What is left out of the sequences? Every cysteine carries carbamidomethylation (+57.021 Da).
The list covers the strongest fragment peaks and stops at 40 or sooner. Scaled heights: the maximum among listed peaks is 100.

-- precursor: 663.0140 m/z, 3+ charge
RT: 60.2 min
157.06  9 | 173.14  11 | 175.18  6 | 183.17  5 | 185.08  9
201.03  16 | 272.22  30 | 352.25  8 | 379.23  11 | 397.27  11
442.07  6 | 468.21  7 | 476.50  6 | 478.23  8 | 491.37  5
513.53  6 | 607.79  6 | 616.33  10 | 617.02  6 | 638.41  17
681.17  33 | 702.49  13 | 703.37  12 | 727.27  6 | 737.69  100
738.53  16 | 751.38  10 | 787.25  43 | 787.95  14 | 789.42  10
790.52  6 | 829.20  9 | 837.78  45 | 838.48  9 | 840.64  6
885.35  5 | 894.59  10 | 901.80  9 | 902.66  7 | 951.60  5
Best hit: EALTVLEQEGFVRNEPR (99%)
Calculated mass: 1986.0171 Da | Share of listed intensity explained: 57% | Observed mass: 1986.020 Da
Matched peaks: 157.06 -> y1-H2O; 173.14 -> a2; 175.18 -> y1; 183.17 -> b2-H2O; 201.03 -> b2; 272.22 -> y2; 397.27 -> b4-H2O; 616.33 -> y10^2+; 681.17 -> y11^2+; 737.69 -> y12^2+; 787.25 -> y13^2+; 837.78 -> y14^2+

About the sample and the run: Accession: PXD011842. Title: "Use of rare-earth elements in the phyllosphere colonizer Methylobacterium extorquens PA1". Origin (species): Methylorubrum extorquens PA1. Digest: trypsin. Precursors were fragmented using HCD; instrument: Orbitrap Fusion. Fragment masses are of low resolution, good to about 0.5 m/z.